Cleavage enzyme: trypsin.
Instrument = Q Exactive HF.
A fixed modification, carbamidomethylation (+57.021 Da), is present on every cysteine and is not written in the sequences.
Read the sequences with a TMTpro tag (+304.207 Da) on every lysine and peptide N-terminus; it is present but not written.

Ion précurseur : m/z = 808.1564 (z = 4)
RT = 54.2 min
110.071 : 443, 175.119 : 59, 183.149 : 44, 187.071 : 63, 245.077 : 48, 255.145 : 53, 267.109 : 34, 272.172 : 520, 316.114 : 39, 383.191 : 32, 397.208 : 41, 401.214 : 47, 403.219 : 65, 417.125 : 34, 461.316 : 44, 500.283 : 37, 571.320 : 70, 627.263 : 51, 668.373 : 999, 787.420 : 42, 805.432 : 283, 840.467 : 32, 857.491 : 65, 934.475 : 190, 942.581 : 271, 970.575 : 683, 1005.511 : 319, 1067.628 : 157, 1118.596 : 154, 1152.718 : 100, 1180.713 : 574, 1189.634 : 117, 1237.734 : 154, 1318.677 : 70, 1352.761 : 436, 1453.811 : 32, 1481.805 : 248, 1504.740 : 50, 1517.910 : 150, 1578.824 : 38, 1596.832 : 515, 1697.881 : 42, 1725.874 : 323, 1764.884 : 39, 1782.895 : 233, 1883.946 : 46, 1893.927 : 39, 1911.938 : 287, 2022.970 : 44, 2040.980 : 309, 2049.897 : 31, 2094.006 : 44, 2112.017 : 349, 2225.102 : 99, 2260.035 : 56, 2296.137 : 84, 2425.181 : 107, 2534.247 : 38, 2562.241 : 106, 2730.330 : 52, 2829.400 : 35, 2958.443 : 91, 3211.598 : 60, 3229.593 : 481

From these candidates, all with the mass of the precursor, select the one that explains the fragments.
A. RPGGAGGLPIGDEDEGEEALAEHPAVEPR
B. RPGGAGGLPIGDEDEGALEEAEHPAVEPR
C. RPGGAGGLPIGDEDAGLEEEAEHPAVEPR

The answer is A.

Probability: 0.99
Fragment ions: 175.12 [y1 +R]; 272.17 [y2 +P]; 401.21 [y3 +E]; 500.28 [y4 +V]; 571.32 [y5 +A]; 668.37 [y6 +P]; 805.43 [y7 +H]; 403.22 [y7++]; 934.48 [y8 +E]; 1005.51 [y9 +A]; 1118.60 [y10 +L]; 1189.63 [y11 +A]; 1318.68 [y12 +E]; 1504.74 [y14 +GE]; 2049.90 [y19]; 2260.04 [y21 +PI]; 461.32 [b1 +R]; 857.49 [b7]; 970.58 [b8 +L]; 1067.63 [b9 +P]; 1180.71 [b10 +I]; 1237.73 [b11 +G]; 1352.76 [b12 +D]; 1481.81 [b13 +E]; 1596.83 [b14 +D]; 1725.87 [b15 +E]; 1782.90 [b16 +G]; 1911.94 [b17 +E]; 2040.98 [b18 +E]; 2112.02 [b19 +A]; 2225.10 [b20 +L]; 2296.14 [b21 +A]; 2425.18 [b22 +E]; 2562.24 [b23 +H]; 2730.33 [b25 +PA]; 2829.40 [b26 +V]; 2958.44 [b27 +E]; 255.15 [y2-NH3]; 787.42 [y7-H2O]; 840.47 [b7-NH3]; 1578.82 [b14-H2O]; 1764.88 [b16-H2O]; 1893.93 [b17-H2O]; 2022.97 [b18-H2O]; 2094.01 [b19-H2O]; 942.58 [a8]; 1152.72 [a10]; 1453.81 [a13]; 1697.88 [a15]; 1883.95 [a17]; 2534.25 [a23]; 3229.59 [p]; 187.07 [internal EG]; 245.08 [internal DE]; 267.11 [internal EH]; 316.11 [internal EGE]; 383.19 [internal PIGD]; 397.21 [internal PAVE]; 417.13 [internal GDED]; 627.26 [internal PIGDED]; 110.07 [imm(H)]